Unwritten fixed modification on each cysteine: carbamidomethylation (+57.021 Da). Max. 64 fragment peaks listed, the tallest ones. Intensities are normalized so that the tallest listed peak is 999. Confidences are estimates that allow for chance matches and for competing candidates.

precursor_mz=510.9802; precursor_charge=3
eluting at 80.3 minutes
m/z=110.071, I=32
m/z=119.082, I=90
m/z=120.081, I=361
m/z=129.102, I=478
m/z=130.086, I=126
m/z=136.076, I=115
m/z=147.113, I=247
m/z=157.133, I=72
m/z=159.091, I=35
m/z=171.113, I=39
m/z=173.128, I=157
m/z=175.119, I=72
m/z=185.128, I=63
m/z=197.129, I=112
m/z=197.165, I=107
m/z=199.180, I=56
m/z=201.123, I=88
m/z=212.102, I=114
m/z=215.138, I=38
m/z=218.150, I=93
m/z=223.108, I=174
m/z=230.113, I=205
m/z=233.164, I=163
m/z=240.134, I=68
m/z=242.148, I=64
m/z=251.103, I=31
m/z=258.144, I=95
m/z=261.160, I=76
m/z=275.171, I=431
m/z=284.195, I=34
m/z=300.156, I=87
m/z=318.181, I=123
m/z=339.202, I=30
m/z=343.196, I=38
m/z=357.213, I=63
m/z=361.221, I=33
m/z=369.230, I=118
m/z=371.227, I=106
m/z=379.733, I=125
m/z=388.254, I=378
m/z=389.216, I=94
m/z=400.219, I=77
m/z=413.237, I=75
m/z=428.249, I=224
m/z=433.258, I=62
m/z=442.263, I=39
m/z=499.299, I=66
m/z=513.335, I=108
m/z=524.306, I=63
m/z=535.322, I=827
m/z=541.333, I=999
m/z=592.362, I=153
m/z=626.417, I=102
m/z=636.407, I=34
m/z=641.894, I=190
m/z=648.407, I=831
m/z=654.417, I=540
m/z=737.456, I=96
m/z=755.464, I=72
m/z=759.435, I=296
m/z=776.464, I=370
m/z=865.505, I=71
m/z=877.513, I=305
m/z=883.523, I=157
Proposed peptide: KEVALLTQIFLGAK, almost certain
Elemental formula: C72H123N17O19
Monoisotopic mass: 1529.9181 Da
Bond coverage: 12 of 13
Residues the ladder does not order: K1-E2
Peak assignments: y1 (147.113); y2 (218.150); y3 (275.171); y4 (388.254); y5 (535.322); y6 (648.407); y7 (776.464); y8 (877.513); b2 (258.144); b3 (357.213); b4 (428.249); b5 (541.333); b6 (654.417); b7 (755.464); b8 (883.523); b8 2+ (442.263); y1-H2O (129.102); y1-NH3 (130.086); y2-NH3 (201.123); y4-NH3 (371.227); y7-NH3 (759.435); b2-H2O (240.134); b3-H2O (339.202); b5-NH3 (524.306); b6-H2O (636.407); b7-H2O (737.456); b7-H2O 2+ (369.230); b8-H2O (865.505); b8-H2O 2+ (433.258); a5 (513.335); internal AL-CO (157.133); internal VA (171.113); internal AL (185.128); internal LT-H2O (197.129); internal TQ-H2O (212.102); internal LT (215.138); internal TQ (230.113); internal IF-CO (233.164); internal QI (242.148); internal IF (261.160); internal VAL (284.195); internal EVA (300.156); internal FLG (318.181); internal LTQ (343.196); internal QIF (389.216); internal EVAL (413.237); immonium F (120.081)

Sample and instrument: Sample organism: Nasonia vitripennis. Digestion enzyme: trypsin. Instrument for these spectra: Q Exactive HF.